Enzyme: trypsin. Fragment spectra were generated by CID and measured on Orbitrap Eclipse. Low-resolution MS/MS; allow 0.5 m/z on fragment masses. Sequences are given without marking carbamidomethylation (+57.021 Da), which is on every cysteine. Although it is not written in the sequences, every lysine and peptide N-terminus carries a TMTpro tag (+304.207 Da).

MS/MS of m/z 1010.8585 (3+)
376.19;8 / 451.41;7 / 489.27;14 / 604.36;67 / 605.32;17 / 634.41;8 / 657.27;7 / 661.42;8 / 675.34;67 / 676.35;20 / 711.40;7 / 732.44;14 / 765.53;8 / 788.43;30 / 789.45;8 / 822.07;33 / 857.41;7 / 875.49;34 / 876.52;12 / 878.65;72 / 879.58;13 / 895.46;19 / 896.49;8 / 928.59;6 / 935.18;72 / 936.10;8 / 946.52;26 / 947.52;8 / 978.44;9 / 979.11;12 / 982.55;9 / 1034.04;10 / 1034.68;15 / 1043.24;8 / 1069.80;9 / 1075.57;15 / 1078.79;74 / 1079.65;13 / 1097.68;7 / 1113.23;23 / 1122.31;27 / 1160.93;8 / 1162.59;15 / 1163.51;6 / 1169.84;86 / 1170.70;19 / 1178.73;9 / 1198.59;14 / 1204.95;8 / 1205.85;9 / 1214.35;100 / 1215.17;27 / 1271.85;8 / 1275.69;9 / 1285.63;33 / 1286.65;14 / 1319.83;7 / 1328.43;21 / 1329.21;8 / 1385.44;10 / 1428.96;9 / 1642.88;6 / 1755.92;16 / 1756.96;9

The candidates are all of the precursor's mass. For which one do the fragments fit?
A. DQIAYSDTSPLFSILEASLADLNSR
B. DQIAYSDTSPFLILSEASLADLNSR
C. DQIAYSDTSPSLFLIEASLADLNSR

Best fit: B
How many b and y ions does each candidate match? 16 for A, 19 for B and 15 for C.

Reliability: near certain, 99%
Explained peaks: 1214.35 -> b20++; 1169.84 -> b19-H2O++; 1078.79 -> b17++; 935.18 -> b14++; 878.65 -> b13++; 675.34 -> y6; 604.36 -> y5; 875.49 -> y8; 822.07 -> b12++; 1285.63 -> b9; 788.43 -> y7; 1122.31 -> b18++; 946.52 -> y9; 1113.23 -> b18-H2O++; 1328.43 -> b22++; 676.35 -> y6 isotope; 895.46 -> b5; 605.32 -> y5 isotope; 1755.92 -> b13; 1162.59 -> y11; 1075.57 -> y10; 489.27 -> y4; 1198.59 -> b8; 1286.65 -> b9 isotope; 732.44 -> b4; 876.52 -> y8 isotope; 1034.04 -> b16-H2O++; 1385.44 -> b23++; 978.44 -> b15++; 1069.80 -> b17-H2O++; 1275.69 -> y12; 982.55 -> b6; 1756.96 -> b13 isotope; 1178.73 -> b19++; 1428.96 -> b24++; 896.49 -> b5 isotope; 789.45 -> y7 isotope; 765.53 -> b11++; 947.52 -> y9 isotope; 376.19 -> y3; 1271.85 -> b21++; 1043.24 -> b16++; 661.42 -> b3; 1097.68 -> b7; 657.27 -> y6-H2O; 857.41 -> y8-H2O; 928.59 -> y9-H2O; 1163.51 -> y11 isotope; 1642.88 -> b12